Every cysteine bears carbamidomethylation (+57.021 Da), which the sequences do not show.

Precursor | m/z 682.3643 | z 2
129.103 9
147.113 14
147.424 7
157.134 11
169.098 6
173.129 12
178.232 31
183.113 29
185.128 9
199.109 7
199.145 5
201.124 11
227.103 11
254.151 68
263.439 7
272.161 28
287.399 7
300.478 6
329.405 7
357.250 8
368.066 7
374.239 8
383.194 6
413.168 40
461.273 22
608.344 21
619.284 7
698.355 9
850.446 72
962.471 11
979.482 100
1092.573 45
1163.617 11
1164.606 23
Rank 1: LSALENQFSNIK, probability 99%
Protein: protein xylosyltransferase (LOC113495808, A0A7E5VQZ4)
Location: 308-319
Protein's organism: Trichoplusia ni
What each peak is: y1-H2O+ = 129.103 | y1+ = 147.113 | internal-AL-CO = 157.134 | a2+ = 173.129 | b2-H2O+ = 183.113 | internal-AL = 185.128 | b2+ = 201.124 | b3-H2O+ = 254.151 | b3+ = 272.161 | y3+ = 374.239 | y4+ = 461.273 | y5+ = 608.344 | y7+ = 850.446 | y8-NH3+ = 962.471 | y8+ = 979.482 | y9+ = 1092.573 | y10+ = 1163.617

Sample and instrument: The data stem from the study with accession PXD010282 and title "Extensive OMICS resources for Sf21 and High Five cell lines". Organisms in this study: Spodoptera frugiperda and Trichoplusia ni. Sample details: strain: High Five; material: cells; extract: tryptic peptides, high pH reversed-phase prefractionated; method: MaxQuant Andromeda peak list, HCD FTMS. Proteins were digested with trypsin. Fragment peaks have been charge-reduced to 1+ wherever their charge could be determined.